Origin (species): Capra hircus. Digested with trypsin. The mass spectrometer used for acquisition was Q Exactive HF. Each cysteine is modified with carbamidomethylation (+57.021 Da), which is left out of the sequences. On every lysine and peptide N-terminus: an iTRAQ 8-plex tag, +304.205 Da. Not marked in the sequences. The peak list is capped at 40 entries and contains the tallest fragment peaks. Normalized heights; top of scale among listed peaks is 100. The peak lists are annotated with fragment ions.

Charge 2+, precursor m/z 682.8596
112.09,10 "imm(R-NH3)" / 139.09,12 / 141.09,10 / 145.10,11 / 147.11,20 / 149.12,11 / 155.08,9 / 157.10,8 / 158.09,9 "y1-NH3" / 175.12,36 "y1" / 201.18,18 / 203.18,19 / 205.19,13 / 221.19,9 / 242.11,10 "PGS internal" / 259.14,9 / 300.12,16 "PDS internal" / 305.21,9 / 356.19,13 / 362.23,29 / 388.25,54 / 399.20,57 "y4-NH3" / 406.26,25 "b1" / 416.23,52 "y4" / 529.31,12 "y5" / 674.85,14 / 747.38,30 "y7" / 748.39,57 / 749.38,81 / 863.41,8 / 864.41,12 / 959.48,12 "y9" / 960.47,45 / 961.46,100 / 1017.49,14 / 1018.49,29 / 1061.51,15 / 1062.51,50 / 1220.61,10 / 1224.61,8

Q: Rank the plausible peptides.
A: {"TPDSMLPGSR": "99%"}

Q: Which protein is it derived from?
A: Prostaglandin F2 receptor negative regulator (PTGFRN, A0A452F2E7), residues 320 to 329; the same sequence is also encoded elsewhere (other genes: 2).

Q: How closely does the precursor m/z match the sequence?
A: Theoretical m/z = 682.8609, thus error = -1.9 ppm.

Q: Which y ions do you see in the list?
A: y1, y4, y5, y7 and y9.

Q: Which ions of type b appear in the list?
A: b1.